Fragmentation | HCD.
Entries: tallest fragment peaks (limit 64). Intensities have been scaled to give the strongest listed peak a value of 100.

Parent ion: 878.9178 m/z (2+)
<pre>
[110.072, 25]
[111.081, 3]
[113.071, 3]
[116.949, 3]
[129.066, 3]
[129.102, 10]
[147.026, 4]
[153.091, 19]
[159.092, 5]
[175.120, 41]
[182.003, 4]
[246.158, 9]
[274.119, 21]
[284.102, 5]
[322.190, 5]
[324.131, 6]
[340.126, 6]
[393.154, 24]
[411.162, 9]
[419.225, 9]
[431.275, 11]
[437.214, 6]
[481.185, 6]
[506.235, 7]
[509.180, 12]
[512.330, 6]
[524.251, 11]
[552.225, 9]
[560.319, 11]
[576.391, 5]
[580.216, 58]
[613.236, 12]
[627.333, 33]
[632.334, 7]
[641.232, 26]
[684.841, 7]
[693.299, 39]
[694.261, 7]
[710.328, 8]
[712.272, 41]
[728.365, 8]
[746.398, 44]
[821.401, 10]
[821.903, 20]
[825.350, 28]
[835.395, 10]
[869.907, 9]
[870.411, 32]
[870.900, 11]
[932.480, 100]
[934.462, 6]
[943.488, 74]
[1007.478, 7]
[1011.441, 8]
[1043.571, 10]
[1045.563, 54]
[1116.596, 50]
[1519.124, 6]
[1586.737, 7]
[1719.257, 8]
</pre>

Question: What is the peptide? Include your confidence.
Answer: DWSDHAIWWEQKR
Confidence: 99%

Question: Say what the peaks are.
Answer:
| m/z | ion |
|---|---|
| 110.072 | imm(H) |
| 159.092 | imm(W) |
| 175.120 | y1+ |
| 274.119 | a2+ |
| 284.102 | b2-H2O+ |
| 322.190 | internal HAI |
| 324.131 | internal DHA |
| 340.126 | internal SDH |
| 411.162 | internal SDHA |
| 431.275 | y3+ |
| 437.214 | internal DHAI |
| 560.319 | y4+ |
| 613.236 | a5+ |
| 627.333 | y9++ |
| 641.232 | b5+ |
| 684.841 | y10++ |
| 694.261 | b6-H2O+ |
| 712.272 | b6+ |
| 728.365 | y11++ |
| 746.398 | y5+ |
| 821.401 | y12++ |
| 825.350 | b7+ |
| 869.907 | prec-H2O++ |
| 870.411 | prec-NH3++ |
| 932.480 | y6+ |
| 1011.441 | b8+ |
| 1045.563 | y7+ |
| 1116.596 | y8+ |